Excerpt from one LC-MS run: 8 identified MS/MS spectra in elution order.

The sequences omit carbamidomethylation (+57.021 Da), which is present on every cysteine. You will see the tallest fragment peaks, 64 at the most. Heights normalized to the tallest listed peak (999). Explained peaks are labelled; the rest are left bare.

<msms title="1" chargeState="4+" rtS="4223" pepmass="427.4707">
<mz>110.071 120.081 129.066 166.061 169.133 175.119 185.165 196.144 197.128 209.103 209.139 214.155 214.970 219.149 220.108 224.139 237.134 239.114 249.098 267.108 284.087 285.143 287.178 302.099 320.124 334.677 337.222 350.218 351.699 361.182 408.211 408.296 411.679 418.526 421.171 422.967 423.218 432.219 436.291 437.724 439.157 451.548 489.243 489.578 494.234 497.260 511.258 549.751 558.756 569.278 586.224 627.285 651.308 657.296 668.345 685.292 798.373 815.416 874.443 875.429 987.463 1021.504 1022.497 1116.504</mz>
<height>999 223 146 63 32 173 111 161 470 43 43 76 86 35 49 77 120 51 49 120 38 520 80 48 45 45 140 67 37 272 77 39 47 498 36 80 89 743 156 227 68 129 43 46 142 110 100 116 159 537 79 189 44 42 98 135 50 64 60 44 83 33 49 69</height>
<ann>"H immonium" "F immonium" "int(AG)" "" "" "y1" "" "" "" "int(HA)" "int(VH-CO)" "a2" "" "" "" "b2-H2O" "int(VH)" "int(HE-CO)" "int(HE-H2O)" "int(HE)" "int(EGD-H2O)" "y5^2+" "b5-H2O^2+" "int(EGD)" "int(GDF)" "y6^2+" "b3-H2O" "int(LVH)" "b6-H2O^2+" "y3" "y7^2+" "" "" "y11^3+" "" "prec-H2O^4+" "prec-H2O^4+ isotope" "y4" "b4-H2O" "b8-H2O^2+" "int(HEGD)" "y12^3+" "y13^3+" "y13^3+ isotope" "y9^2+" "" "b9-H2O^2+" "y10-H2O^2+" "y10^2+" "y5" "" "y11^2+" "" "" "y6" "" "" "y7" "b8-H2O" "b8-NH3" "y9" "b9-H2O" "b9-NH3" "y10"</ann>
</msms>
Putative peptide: QILVHEGDFVHAGER - very strong, 99%
Modifications: none | Precursor error: +0.0 ppm | Bonds covered: 11 of 14 | Residues the ladder does not order: Q1-I2, G7-D8, G13-E14

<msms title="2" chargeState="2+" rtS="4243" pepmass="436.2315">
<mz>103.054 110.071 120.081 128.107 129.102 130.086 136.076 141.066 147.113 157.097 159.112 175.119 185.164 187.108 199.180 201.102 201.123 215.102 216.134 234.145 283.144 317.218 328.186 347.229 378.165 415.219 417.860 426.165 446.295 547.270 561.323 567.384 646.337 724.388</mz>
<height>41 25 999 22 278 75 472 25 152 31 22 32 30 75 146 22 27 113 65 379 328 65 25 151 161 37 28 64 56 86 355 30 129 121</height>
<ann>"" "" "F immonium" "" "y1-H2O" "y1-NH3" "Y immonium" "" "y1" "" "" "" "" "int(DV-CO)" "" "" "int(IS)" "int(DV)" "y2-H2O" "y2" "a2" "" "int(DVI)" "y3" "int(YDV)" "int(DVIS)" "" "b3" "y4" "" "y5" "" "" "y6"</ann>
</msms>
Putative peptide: FYDVISK - very strong, 99%
Modifications: none | Precursor error: -0.3 ppm | Bonds covered: 6 of 6 | Residues the ladder does not order: none

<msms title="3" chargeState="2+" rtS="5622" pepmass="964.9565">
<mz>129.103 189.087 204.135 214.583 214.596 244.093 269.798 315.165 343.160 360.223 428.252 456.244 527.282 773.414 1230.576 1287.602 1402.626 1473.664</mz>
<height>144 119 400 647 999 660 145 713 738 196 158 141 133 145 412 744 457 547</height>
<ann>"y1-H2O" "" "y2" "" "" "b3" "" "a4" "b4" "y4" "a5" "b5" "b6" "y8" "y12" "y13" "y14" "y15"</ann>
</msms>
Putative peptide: AGDVIADGPNMDNGELGVGK - strong, 90%
Modifications: none | Precursor error: +2.0 ppm | Bonds covered: 9 of 19 | Residues the ladder does not order: A1-D3, P9-D12, N13-L16, G17-V18, G19-K20

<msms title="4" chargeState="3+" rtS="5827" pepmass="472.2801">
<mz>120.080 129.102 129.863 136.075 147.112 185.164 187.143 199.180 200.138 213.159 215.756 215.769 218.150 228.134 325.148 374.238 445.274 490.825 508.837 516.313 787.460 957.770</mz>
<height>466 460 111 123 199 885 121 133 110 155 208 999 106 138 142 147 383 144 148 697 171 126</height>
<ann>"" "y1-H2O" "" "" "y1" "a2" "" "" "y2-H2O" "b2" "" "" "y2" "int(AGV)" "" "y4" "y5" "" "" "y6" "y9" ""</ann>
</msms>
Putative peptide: LVSTAGVGTIAAGVAK - strong, 90%
Modifications: none | Precursor error: -0.5 ppm | Bonds covered: 7 of 15 | Residues the ladder does not order: L1-V2, S3-V7, G8-I10, G13-V14

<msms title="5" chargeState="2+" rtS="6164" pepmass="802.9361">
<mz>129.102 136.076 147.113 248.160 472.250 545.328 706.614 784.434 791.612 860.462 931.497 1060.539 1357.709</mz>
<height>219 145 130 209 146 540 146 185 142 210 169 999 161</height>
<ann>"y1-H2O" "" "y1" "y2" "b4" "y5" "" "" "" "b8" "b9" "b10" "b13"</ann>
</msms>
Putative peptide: SRLDAFGLAEPTVTK - strong, 90%
Modifications: none | Precursor error: +0.4 ppm | Bonds covered: 6 of 14 | Residues the ladder does not order: S1-D4, A5-L8, P11-V13

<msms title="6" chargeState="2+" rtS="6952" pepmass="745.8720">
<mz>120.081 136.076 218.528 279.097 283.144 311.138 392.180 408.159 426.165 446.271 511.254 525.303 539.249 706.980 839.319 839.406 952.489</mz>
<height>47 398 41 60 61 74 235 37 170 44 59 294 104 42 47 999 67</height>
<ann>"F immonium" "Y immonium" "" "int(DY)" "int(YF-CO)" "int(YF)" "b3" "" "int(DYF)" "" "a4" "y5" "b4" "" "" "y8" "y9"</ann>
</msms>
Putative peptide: IDYFIPGCPPSPK - strong, 90%
Modifications: only the fixed ones | Precursor error: +1.3 ppm | Bonds covered: 4 of 12 | Residues the ladder does not order: I1-Y3, P6-C8, P9-K13

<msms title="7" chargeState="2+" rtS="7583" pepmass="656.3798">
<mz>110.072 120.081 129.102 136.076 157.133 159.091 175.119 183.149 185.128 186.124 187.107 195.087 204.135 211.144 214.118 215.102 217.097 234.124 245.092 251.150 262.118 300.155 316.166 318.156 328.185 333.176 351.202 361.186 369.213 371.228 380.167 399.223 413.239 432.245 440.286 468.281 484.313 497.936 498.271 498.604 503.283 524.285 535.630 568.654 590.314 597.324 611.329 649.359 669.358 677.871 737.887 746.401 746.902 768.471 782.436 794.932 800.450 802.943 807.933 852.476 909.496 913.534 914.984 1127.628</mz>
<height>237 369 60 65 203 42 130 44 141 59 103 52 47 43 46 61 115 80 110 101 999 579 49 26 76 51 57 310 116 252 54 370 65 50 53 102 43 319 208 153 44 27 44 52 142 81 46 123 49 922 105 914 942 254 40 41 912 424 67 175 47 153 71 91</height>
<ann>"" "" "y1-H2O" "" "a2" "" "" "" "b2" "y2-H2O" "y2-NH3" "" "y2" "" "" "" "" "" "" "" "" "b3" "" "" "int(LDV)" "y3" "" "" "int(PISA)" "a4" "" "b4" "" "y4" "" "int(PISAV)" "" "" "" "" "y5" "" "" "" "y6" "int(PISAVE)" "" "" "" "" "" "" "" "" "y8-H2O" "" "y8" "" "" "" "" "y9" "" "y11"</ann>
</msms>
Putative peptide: ALDVIPISAVEGK - very strong, 99%
Modifications: none | Precursor error: +0.4 ppm | Bonds covered: 9 of 12 | Residues the ladder does not order: A1-L2, P6-I7, G12-K13

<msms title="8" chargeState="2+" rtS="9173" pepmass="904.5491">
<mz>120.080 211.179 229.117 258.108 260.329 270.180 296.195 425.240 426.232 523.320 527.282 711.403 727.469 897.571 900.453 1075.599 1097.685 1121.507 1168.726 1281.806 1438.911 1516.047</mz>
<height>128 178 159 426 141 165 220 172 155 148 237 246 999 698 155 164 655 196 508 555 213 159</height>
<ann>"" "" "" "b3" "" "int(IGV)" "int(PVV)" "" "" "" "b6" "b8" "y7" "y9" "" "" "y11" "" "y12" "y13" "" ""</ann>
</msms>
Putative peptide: AGEIGVLASLGIPVVSVVK - strong, 90%
Modifications: none | Precursor error: +1.0 ppm | Bonds covered: 6 of 18 | Residues the ladder does not order: A1-E3, I4-V6, S9-L10, G11-I12, P13-K19

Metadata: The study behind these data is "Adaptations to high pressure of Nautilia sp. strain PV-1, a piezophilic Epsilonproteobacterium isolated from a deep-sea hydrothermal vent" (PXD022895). The sample comes from Nautilia sp. PV-1. Conditions of this sample: strain: PV-1; material: cells; genome: NZ_CP026530. Digestion enzyme: trypsin. Measured on Q Exactive HF.